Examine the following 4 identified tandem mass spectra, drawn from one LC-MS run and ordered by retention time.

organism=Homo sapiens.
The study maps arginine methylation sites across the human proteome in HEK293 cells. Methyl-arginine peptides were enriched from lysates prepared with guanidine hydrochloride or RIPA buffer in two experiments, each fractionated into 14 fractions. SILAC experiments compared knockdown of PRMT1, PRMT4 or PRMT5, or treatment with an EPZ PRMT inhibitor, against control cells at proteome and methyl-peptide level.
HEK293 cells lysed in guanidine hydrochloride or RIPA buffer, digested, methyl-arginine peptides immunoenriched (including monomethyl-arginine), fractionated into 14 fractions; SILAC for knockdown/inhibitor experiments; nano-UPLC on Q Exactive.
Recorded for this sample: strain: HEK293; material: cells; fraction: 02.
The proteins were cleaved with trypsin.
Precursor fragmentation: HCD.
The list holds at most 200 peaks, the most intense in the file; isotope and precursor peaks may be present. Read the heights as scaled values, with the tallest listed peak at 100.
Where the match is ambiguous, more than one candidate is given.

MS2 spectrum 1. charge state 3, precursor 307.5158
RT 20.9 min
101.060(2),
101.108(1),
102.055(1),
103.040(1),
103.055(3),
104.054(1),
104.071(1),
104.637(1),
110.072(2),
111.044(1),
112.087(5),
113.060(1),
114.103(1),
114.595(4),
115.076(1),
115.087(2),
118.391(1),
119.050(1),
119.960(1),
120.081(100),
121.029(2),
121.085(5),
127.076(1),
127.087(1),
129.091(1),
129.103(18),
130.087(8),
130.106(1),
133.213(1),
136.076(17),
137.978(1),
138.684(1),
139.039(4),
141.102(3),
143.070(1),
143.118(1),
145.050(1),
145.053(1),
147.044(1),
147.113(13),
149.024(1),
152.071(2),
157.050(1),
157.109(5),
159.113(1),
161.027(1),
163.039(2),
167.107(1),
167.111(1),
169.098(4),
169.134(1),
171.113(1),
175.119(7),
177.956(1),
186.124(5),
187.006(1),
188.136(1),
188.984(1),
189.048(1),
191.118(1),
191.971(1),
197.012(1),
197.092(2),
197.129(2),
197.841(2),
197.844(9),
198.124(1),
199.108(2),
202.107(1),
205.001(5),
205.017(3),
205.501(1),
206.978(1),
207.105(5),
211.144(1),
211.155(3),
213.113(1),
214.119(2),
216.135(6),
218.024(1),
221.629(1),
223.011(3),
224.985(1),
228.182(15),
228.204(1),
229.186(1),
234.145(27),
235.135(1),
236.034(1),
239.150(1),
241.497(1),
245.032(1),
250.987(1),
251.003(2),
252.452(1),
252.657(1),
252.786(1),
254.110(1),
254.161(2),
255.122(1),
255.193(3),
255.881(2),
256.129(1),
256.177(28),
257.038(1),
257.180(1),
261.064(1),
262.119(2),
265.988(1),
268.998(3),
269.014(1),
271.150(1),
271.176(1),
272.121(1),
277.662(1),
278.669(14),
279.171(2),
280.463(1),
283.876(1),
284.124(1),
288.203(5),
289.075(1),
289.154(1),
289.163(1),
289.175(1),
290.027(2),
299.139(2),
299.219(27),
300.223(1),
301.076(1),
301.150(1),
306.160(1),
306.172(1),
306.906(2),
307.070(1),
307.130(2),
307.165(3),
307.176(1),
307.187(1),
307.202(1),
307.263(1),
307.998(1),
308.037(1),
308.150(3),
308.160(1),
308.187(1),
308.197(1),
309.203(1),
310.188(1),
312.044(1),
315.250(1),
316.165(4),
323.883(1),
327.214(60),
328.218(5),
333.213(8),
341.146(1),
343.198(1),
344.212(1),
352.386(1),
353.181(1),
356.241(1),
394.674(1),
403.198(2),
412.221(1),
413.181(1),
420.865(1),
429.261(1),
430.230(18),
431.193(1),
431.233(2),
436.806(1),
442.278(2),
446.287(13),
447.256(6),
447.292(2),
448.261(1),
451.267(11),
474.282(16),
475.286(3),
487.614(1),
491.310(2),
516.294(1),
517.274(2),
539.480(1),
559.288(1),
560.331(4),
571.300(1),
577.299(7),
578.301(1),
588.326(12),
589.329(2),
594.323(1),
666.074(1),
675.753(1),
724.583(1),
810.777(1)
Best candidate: RVAFNVSK
Certainty: very high
Modifications: none
Species: Homo sapiens
Labelled peaks: 101.11 is immonium K | 112.09 is immonium R-NH3 | 120.08 is b2-NH3²⁺ | 129.10 is y1-H2O | 130.09 is y1-NH3 | 130.11 is y1-H2O+i | 143.12 is int(VA-CO) | 147.11 is y1 | 167.11 is y3²⁺ | 171.11 is int(VA) | 186.12 is int(NV-CO) | 214.12 is int(NV) | 216.14 is y2-H2O | 228.18 is a2 | 229.19 is a2+i | 234.15 is y2 | 239.15 is b2-NH3 | 256.18 is b2 | 257.18 is b2+i | 262.12 is int(FN) | 289.15 is y5-NH3²⁺ | 299.22 is a3 | 300.22 is a3+i | 301.15 is int(NVS) | 310.19 is b3-NH3 | 327.21 is b3 | 328.22 is b3+i | 333.21 is y3 | 430.23 is y4-NH3 | 431.23 is y4-NH3+i | 446.29 is a4 | 447.26 is y4 | 447.29 is a4+i | 448.26 is y4+i | 474.28 is b4 | 475.29 is b4+i | 560.33 is a5 | 571.30 is b5-NH3 | 577.30 is y5-NH3 | 578.30 is y5-NH3+i | 588.33 is b5 | 589.33 is b5+i | 594.32 is y5

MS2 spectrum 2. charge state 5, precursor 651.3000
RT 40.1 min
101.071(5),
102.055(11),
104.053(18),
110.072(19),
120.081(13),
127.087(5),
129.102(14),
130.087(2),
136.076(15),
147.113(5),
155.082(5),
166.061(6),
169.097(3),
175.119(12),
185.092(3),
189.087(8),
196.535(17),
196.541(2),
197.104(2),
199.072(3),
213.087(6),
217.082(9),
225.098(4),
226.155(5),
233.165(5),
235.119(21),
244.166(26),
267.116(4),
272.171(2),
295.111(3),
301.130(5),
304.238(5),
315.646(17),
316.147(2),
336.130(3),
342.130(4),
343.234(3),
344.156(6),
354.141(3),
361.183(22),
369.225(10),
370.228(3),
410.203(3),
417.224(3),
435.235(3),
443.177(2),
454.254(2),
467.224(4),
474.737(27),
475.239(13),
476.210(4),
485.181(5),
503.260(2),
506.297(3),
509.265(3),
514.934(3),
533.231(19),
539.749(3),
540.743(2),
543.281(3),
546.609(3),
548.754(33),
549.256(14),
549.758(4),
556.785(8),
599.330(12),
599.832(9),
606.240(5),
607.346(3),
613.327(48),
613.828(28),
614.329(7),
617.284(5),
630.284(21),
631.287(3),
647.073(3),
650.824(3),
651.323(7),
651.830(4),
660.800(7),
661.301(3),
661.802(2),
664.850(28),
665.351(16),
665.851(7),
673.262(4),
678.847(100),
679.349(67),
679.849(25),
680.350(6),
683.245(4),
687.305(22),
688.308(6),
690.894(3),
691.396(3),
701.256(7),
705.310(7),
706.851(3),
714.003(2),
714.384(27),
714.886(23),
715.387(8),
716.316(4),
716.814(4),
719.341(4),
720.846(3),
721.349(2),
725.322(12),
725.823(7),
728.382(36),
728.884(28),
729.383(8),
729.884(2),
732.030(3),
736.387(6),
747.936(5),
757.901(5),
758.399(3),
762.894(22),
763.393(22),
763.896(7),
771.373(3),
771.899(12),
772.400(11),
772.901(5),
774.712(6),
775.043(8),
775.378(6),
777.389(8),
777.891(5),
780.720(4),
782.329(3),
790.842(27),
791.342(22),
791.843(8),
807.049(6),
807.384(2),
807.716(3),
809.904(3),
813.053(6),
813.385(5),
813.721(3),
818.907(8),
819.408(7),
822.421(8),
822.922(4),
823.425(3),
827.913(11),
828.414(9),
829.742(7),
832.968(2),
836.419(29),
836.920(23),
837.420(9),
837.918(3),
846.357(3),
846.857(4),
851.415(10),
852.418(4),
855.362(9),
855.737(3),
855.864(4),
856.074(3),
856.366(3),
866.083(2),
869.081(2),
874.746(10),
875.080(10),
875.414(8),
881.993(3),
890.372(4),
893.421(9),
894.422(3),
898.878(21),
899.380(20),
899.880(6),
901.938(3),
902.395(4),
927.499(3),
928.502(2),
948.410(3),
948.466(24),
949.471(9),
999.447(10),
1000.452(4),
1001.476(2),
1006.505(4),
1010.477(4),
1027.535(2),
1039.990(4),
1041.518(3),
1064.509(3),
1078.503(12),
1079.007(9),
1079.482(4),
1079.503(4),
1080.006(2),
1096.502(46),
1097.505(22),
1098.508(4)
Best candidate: [Carbamyl]-MRPGTGAERGGLMVSEMESHPPSQGPGDGER
Certainty: very high
Modifications: carbamylation on the N-terminus
Species: Homo sapiens
Labelled peaks: 101.07 is immonium Q | 102.06 is immonium E | 104.05 is immonium M | 110.07 is immonium H | 175.12 is y1 | 267.12 is y5²⁺ | 315.65 is y6²⁺ | 316.15 is int(VSE) | 336.13 is int(ESH-H2O) | 344.16 is y7²⁺ | 354.14 is int(ESH) | 361.18 is y3 | 410.20 is int(PPSQ) | 467.22 is int(PPSQG) | 476.21 is y4 | 485.18 is int(MESH) | 533.23 is y5 | 539.75 is y11-H2O²⁺ | 548.75 is y11²⁺ | 549.26 is y11²⁺+i | 549.76 is y11²⁺+2i | 617.28 is y12²⁺ | 630.28 is y6 | 631.29 is y6+i | 660.80 is y13²⁺ | 661.30 is y13²⁺+i | 661.80 is y13²⁺+2i | 687.31 is y7 | 688.31 is y7+i | 716.32 is y14-H2O²⁺ | 716.81 is y14-H2O²⁺+i | 725.32 is y14²⁺ | 725.82 is y14²⁺+i | 782.33 is y15-NH3²⁺ | 790.84 is y15²⁺ | 791.34 is y15²⁺+i | 791.84 is y15²⁺+2i | 846.36 is y16-H2O²⁺ | 846.86 is y16-NH3²⁺ | 855.36 is y16²⁺ | 855.86 is y16²⁺+i | 856.37 is y16²⁺+2i | 890.37 is y17-NH3²⁺ | 893.42 is b17-H2O²⁺ | 898.88 is y17²⁺ | 899.38 is y17²⁺+i | 899.88 is y17²⁺+2i | 902.40 is y9 | 948.41 is y18²⁺ | 999.45 is y10 | 1000.45 is y10+i | 1079.48 is y11-NH3 | 1096.50 is y11 | 1097.51 is y11+i | 1098.51 is y11+2i

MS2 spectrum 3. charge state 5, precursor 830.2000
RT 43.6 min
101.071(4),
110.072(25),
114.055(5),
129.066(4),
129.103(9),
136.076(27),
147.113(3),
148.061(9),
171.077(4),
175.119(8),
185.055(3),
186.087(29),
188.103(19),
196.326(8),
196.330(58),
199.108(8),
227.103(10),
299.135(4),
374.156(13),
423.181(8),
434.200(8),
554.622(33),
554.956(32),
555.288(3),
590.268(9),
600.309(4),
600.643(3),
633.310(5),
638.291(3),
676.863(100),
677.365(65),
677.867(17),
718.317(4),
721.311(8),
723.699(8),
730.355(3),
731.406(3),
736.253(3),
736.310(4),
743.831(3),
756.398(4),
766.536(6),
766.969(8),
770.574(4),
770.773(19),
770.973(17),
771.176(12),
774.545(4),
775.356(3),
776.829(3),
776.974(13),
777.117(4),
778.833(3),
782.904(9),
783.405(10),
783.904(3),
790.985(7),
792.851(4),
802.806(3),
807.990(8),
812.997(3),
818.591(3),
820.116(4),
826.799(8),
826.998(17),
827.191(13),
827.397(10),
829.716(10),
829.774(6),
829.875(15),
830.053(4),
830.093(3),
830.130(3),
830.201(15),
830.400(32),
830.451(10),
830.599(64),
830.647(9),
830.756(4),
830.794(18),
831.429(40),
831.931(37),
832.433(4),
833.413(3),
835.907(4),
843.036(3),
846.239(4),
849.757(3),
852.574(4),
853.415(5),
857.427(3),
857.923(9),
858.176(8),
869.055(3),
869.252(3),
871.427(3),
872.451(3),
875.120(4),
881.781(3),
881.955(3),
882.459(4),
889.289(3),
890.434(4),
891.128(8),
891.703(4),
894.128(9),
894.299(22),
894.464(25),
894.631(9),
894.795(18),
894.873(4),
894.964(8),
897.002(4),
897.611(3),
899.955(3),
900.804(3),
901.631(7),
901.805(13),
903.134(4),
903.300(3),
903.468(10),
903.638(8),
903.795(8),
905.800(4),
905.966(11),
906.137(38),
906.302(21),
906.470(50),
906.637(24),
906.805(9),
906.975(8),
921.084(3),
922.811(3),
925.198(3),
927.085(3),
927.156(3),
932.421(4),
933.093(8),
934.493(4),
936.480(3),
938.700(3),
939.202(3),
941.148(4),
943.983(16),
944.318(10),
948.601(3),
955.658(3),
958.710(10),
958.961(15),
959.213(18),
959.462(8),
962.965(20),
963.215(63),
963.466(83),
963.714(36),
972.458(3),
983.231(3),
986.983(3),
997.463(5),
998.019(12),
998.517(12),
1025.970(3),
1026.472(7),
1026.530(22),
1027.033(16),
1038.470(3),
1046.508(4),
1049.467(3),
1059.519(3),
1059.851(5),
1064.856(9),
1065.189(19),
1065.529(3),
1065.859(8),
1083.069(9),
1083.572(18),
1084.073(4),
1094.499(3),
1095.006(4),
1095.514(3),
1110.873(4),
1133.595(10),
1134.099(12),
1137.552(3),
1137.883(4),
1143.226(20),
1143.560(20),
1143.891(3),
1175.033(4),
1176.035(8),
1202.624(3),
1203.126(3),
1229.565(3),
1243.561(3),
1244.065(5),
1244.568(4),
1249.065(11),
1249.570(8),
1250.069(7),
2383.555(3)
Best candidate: [Acetyl]-AGQPGHMPHGGSSNNLC[Carbamidomethyl]HTLGPVHPPDPQRHPNTLSFR
Certainty: high
Modifications: acetylation on the N-terminus and carbamidomethylation on C17
Species: Homo sapiens
Labelled peaks: 101.07 is immonium Q | 110.07 is immonium H | 114.06 is b1 | 171.08 is b2 | 175.12 is y1 | 299.14 is b3 | 423.18 is int(PGHM) | 554.62 is y14³⁺ | 554.96 is y14³⁺+i | 555.29 is y14³⁺+2i | 590.27 is b6 | 600.31 is y15³⁺ | 600.64 is y15³⁺+i | 676.86 is y11²⁺ | 677.37 is y11²⁺+i | 677.87 is y11²⁺+2i | 718.32 is b21³⁺ | 721.31 is b7 | 736.31 is b15²⁺ | 770.57 is y35⁵⁺ | 782.90 is y13²⁺ | 783.41 is y13²⁺+i | 783.90 is y13²⁺+2i | 792.85 is b16²⁺ | 826.80 is precursor-NH3⁵⁺ | 827.00 is precursor-NH3⁵⁺+i | 830.20 is precursor⁵⁺ | 830.40 is precursor⁵⁺+i | 830.60 is precursor⁵⁺+2i | 830.79 is precursor⁵⁺+3i | 899.96 is y15²⁺ | 932.42 is b27³⁺ | 998.02 is y17²⁺ | 998.52 is y17²⁺+i | 1026.53 is y18²⁺ | 1027.03 is y18²⁺+i | 1064.86 is y29³⁺ | 1065.19 is y29³⁺+i | 1065.53 is y29³⁺+2i | 1065.86 is y29³⁺+3i | 1083.07 is y19²⁺ | 1083.57 is y19²⁺+i | 1084.07 is y19²⁺+2i | 1133.60 is y20²⁺ | 1134.10 is y20²⁺+i | 1175.03 is b23²⁺ | 1243.56 is b24²⁺ | 1244.07 is b24²⁺+i | 1244.57 is b24²⁺+2i

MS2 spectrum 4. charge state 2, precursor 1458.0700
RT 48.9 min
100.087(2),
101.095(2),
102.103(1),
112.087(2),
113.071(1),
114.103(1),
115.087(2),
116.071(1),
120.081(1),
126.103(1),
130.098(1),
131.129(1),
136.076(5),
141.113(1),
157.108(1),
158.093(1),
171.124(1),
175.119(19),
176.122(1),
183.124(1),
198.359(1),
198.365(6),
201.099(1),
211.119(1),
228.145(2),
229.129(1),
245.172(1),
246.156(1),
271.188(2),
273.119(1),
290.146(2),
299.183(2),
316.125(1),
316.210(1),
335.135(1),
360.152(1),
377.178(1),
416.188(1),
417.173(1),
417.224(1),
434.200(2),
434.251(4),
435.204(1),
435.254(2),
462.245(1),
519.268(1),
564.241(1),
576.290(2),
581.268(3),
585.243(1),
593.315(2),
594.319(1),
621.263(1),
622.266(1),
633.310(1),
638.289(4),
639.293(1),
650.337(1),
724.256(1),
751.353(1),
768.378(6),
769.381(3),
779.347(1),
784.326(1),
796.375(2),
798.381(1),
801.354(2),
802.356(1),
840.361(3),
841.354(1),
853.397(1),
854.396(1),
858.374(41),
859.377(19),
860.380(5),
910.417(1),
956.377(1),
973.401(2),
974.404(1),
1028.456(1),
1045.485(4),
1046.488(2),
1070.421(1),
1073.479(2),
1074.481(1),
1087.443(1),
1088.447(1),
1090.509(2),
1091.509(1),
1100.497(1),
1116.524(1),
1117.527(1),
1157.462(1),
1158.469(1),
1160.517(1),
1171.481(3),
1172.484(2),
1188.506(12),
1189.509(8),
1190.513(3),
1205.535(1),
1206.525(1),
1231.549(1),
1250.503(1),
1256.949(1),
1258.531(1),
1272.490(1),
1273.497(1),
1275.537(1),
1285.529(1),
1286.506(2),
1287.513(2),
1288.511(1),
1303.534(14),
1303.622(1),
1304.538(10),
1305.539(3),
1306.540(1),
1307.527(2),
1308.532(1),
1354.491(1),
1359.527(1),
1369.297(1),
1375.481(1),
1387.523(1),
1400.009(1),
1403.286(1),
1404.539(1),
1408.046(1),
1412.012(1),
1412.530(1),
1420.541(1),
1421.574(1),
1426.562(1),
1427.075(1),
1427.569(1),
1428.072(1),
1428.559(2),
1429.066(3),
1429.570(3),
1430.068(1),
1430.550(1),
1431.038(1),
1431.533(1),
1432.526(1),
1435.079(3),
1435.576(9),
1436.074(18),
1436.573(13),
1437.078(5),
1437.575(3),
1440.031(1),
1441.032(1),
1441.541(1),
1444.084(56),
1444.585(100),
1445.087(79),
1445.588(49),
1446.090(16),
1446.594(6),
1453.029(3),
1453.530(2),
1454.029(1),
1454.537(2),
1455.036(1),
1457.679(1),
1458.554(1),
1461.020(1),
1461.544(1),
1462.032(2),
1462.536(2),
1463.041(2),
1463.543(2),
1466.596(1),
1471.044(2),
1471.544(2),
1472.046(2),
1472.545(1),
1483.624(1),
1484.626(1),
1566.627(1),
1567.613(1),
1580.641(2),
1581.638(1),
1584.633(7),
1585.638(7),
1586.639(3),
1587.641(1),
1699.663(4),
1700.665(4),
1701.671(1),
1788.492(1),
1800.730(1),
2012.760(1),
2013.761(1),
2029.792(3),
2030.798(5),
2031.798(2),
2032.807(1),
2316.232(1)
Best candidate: [Acetyl]-RGAYGGGYGGYDDYNGYNDGYGFGSDR
Certainty: high
Modifications: acetylation on the N-terminus
Species: Homo sapiens
Labelled peaks: 112.09 is immonium R-NH3 | 120.08 is immonium F | 136.08 is immonium Y | 157.11 is y1-H2O | 158.09 is y1-NH3 | 171.12 is a1 | 175.12 is y1 | 176.12 is y1+i | 228.15 is a2 | 273.12 is y2-NH3 | 290.15 is y2 | 299.18 is a3 | 335.14 is int(YNG) | 360.15 is y3-NH3 | 377.18 is y3 | 416.19 is y4-H2O | 417.17 is y4-NH3 | 434.20 is y4 | 435.20 is y4+i | 564.24 is y5-NH3 | 581.27 is y5 | 621.26 is y6-NH3 | 638.29 is y6 | 639.29 is y6+i | 784.33 is y7-NH3 | 801.35 is y7 | 802.36 is y7+i | 840.36 is y8-H2O | 841.35 is y8-NH3 | 858.37 is y8 | 859.38 is y8+i | 860.38 is y8+2i | 956.38 is y9-NH3 | 973.40 is y9 | 974.40 is y9+i | 1070.42 is y10-NH3 | 1087.44 is y10 | 1088.45 is y10+i | 1250.50 is y11 | 1307.53 is y12 | 1308.53 is y12+i | 1404.54 is y13-NH3 | 1421.57 is y13 | 1566.63 is y14-H2O | 1567.61 is y14-NH3 | 1584.63 is y14 | 1585.64 is y14+i | 1586.64 is y14+2i | 1587.64 is y14+3i | 1699.66 is y15 | 1700.67 is y15+i | 1701.67 is y15+2i